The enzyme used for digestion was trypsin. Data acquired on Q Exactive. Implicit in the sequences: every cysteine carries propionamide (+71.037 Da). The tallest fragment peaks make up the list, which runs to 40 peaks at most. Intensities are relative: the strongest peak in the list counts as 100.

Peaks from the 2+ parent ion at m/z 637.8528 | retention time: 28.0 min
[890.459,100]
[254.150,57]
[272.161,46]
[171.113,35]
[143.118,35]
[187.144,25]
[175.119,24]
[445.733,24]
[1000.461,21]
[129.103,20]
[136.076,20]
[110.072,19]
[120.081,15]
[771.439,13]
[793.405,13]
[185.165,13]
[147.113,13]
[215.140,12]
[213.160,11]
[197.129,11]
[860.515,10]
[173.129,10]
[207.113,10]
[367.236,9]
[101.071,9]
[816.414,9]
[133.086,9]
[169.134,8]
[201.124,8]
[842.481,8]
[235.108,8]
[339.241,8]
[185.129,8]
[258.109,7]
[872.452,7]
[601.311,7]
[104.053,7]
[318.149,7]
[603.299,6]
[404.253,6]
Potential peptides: {"GITLPSNSTGSLK": "99%"}
Elemental formula: C54H95N15O20
Precursor mass error: +2.6 ppm
Bonds covered: 6 of 12
Precursor neutral mass: 1273.691 Da
Marked peaks:
129.103,y(1)-H2O
143.118,a(2)
147.113,y(1)
171.113,b(2)
173.129,int. SL-CO
187.144,int. IT-CO
197.129,int. IT-H2O
201.124,int. SL
215.140,int. IT
254.150,b(3)-H2O
272.161,b(3)
367.236,b(4)-H2O
404.253,y(4)
445.733,y(9) 2+
793.405,y(8)
872.452,y(9)-H2O
890.459,y(9)